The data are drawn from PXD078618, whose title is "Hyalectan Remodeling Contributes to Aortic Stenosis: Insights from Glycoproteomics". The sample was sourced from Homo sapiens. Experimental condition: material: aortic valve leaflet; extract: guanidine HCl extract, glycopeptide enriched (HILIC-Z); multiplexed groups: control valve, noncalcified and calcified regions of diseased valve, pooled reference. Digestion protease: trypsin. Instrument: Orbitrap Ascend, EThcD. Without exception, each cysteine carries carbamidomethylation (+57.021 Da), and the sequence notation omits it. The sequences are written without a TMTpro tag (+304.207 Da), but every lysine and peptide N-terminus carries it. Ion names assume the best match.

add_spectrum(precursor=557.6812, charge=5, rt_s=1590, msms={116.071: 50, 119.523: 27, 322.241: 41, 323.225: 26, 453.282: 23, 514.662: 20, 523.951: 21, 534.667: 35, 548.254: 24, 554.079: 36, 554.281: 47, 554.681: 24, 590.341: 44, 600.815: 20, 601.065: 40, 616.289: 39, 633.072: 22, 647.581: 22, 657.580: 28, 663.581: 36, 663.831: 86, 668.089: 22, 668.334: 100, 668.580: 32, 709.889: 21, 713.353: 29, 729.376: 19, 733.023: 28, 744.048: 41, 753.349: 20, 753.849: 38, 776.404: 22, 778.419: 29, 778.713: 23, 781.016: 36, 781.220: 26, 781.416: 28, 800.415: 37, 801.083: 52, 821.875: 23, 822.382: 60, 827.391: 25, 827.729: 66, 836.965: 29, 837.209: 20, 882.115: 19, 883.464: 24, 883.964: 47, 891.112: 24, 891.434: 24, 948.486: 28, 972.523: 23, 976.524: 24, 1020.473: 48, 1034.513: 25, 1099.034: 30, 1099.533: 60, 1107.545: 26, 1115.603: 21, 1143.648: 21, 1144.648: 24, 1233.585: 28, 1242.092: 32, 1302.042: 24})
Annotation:
116.071  y(1)+
1020.473  c(6)+
554.281  precursor-NH3^5
883.964  z(15)++ M+1
590.341  c(2)+
616.289  c(9)++
800.415  c(17)+++
554.079  precursor-H2O^5
883.464  z(15)++
548.254  c(12)+++
1144.648  z(9)+H+
891.434  c(5)+
821.875  c(12)++
453.282  c(1)+
776.404  c(4)+
1143.648  z(9)+
753.349  c(11)++
Peptide candidates: {"MHEGDEGPGHHHKPGLGEGTP": "fairly confident, 95%"}
Formula: C107[13C]14H184N32[15N]4O37S
Matched intensity: 26%
Backbone bonds with an ion: 10 of 20
Taxon: Homo sapiens
Residues the ladder does not order: E3-G4, G7-G9, K13-G17, E18-T20